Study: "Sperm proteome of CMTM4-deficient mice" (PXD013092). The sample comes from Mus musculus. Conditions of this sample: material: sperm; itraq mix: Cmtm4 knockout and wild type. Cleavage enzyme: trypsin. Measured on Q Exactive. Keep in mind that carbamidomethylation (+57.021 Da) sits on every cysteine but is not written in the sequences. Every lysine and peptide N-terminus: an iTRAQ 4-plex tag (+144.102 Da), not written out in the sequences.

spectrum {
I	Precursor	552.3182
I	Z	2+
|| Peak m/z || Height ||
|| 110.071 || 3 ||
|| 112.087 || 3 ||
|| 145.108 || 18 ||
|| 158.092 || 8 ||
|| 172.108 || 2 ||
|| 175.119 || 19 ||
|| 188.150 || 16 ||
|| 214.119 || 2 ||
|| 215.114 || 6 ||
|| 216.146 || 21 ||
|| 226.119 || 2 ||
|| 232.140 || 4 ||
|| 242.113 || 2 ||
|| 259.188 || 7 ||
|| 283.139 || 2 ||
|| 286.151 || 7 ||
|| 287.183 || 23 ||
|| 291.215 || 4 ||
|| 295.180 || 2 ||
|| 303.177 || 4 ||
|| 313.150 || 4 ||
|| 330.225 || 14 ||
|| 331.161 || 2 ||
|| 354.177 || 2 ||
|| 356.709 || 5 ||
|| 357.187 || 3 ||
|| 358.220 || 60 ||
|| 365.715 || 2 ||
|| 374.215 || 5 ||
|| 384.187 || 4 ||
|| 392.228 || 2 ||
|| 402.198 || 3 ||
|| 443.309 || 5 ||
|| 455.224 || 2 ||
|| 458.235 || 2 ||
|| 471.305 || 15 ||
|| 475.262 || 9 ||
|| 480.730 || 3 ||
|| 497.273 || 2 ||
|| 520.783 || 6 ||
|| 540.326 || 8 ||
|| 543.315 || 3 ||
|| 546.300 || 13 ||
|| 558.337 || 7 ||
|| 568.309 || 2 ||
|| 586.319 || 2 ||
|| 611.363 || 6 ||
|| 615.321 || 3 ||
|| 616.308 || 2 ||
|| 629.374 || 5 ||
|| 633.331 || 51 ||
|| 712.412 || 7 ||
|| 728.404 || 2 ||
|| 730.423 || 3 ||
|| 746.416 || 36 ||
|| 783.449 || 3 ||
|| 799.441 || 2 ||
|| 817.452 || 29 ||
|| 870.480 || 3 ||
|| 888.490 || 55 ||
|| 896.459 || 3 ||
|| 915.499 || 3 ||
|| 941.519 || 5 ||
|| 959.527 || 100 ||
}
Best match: AAALSATAAGR - 99%
Theoretical neutral mass: 1102.6217 Da | Error: +0.2 ppm | Explained intensity: 74% | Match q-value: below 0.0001 | Protein's organism: Mus musculus | Observed mass: 1102.622 Da | Residues the ladder does not order: none
Fragment ions:
  175.119 y1
  232.140 y2
  303.177 y3
  374.215 y4
  475.262 y5
  546.300 y6
  633.331 y7
  746.416 y8
  817.452 y9
  888.490 y10
  216.146 b1
  287.183 b2
  358.220 b3
  471.305 b4
  558.337 b5
  629.374 b6
  730.423 b7
  158.092 y1-NH3
  215.114 y2-NH3
  286.151 y3-NH3
  357.187 y4-NH3
  458.235 y5-NH3
  615.321 y7-H2O
  616.308 y7-NH3
  728.404 y8-H2O
  799.441 y9-H2O
  870.480 y10-H2O
  540.326 b5-H2O
  611.363 b6-H2O
  712.412 b7-H2O
  783.449 b8-H2O
  188.150 a1
  259.188 a2
  330.225 a3
  443.309 a4
  543.315 precursor-H2O^2
  331.161 int(SATA)
  112.087 R-NH3 immonium
  145.108 tag ion